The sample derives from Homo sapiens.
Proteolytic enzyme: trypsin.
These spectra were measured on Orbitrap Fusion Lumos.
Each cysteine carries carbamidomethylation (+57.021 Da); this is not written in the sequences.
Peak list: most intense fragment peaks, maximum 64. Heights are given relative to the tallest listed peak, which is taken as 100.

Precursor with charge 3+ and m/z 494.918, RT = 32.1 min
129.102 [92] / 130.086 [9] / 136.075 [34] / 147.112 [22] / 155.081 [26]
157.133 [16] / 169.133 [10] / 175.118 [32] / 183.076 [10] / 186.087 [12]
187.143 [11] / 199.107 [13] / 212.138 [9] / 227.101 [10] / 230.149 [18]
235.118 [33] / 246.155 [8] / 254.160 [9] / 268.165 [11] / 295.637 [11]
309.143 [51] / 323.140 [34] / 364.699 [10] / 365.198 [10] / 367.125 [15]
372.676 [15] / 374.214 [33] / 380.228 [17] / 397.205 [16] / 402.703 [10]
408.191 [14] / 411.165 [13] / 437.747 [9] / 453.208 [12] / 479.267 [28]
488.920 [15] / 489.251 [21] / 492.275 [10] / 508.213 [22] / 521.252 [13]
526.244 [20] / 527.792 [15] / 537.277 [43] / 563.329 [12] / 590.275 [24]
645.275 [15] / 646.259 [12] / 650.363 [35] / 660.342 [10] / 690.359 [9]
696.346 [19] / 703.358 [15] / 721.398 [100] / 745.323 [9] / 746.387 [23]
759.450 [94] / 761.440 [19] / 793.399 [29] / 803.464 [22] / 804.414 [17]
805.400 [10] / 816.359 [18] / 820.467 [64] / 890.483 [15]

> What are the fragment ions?
y1+ 175.118; y2+ 246.155; y3+ 374.214; y4+ 537.277; y5+ 650.363; y6+ 721.398; y7+ 820.467; y8++ 479.267; y9++ 527.792; b2-NH3+ 183.076; b4-H2O+ 411.165; b5-H2O+ 508.213; b6-H2O+ 645.275; b6-NH3+ 646.259; b6-H2O++ 323.140; b7-NH3+ 745.323; b7-H2O++ 372.676; b8-NH3+ 816.359; b8-H2O++ 408.191; precursor-H2O+++ 488.920; int. PH 235.118; imm(Y) 136.075; precursor-H2O+++ iso1 489.251

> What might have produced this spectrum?
1) QADNPHVALYQAR	secure, 99%